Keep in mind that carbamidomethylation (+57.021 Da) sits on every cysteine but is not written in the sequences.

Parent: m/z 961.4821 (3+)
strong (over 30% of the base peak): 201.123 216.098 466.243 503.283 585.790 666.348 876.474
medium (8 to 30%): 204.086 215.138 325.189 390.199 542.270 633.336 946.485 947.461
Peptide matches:
- TNIHFGLYHSLFEWFNPIYLQDK (fairly high)
Mods: none
Elemental formula: C140H192N32O35
Calculated mass: 2881.4228 Da
Share of listed intensity explained: 85%
Cleavages seen: 9 of 22
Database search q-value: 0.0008
Residues whose order the peaks leave open: T1-N2, I3-H4, F5-Y8, L11-N16, P17-I18, Q21-K23
Explained peaks: 876.474 y7; 216.098 b2; 666.348 y5; 201.123 internal-SL; 503.283 y4; 585.790 b10(2+); 466.243 b4; 946.485 b8; 390.199 y3; 325.189 internal-NPI; 542.270 b9(2+)

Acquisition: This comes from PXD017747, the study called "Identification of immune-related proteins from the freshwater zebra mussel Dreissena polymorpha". The specimen is from Dreissena polymorpha. The digestion used trypsin. The mass spectrometer was Q Exactive HF.